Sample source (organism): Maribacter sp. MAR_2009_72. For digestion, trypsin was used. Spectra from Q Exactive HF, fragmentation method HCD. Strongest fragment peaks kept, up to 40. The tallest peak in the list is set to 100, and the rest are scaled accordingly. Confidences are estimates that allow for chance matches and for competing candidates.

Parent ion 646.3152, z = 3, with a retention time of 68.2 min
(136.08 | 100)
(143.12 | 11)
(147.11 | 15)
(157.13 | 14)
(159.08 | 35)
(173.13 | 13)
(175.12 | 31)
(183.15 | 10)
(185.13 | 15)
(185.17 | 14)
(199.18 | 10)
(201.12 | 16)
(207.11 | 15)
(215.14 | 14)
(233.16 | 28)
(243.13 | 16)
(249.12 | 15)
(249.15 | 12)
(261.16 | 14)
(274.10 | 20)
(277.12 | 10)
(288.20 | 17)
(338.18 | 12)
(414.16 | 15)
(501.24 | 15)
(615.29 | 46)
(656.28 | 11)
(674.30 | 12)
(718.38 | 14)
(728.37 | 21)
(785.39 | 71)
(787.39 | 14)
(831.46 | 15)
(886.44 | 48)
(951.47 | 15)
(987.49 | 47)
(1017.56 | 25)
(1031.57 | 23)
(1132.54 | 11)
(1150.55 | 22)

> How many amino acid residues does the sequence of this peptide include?
Peptide length = 17 residues.

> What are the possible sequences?
SASDALELYTTGINYYR
Probability correct: 0.99

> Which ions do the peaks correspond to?
136.08 is imm Y | 157.13 is AL-CO internal | 159.08 is b(2) | 175.12 is y(1) | 185.13 is AL internal | 215.14 is LE-CO internal | 243.13 is LE internal | 274.10 is ASD internal | 338.18 is y(2) | 414.16 is b(5)-H2O | 501.24 is y(3) | 615.29 is y(4) | 656.28 is b(7)-H2O | 674.30 is b(7) | 728.37 is y(5) | 785.39 is y(6) | 886.44 is y(7) | 987.49 is y(8) | 1132.54 is y(9)-H2O | 1150.55 is y(9)